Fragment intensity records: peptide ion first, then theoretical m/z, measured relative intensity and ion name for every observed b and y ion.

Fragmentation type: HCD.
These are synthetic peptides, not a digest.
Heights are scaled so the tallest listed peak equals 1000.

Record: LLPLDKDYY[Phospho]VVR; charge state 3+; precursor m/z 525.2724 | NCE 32
175.119, 110 "y1" / 227.175, 160 "b2" / 274.187, 40 "y2" / 373.256, 70 "y3" / 390.178, 30 "y5++"
511.739, 140 "y7++" / 569.252, 340 "y8++" / 616.285, 120 "y4" / 625.794, 500 "y9++" / 674.321, 1000 "y10++"
779.349, 170 "y5" / 894.376, 270 "y6" / 1022.471, 110 "y7" / 1137.498, 160 "y8" / 1250.582, 30 "y9"

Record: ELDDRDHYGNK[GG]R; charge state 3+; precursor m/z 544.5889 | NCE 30
175.119, 120 "y1" / 243.134, 60 "b2" / 376.196, 230 "y5++" / 441.191, 530 "b7++" / 444.725, 470 "y6++"
522.723, 120 "b8++" / 531.300, 220 "y3" / 580.289, 160 "y8++" / 588.321, 920 "y4" / 629.289, 180 "b5"
637.803, 220 "y9++" / 695.316, 900 "y10++" / 744.316, 190 "b6" / 751.385, 1000 "y5" / 751.858, 190 "y11++"
881.375, 210 "b7" / 888.443, 180 "y6"

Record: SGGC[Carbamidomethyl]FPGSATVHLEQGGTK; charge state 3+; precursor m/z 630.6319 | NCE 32
145.061, 90 "b2" / 147.113, 40 "y1" / 202.082, 90 "b3" / 248.160, 20 "y2" / 305.182, 20 "y3"
362.113, 120 "b4" / 362.203, 50 "y4" / 435.227, 40 "y8++" / 490.262, 50 "y5" / 509.181, 50 "b5"
535.285, 20 "y10++" / 570.804, 30 "y11++" / 614.320, 70 "y12++" / 619.305, 90 "y6" / 642.831, 140 "y13++"
691.357, 1000 "y14++" / 732.389, 160 "y7" / 764.891, 180 "y15++" / 869.448, 270 "y8" / 968.516, 100 "y9"
1069.564, 90 "y10" / 1140.601, 40 "y11" / 1227.633, 20 "y12" / 1284.654, 40 "y13" / 1381.707, 40 "y14"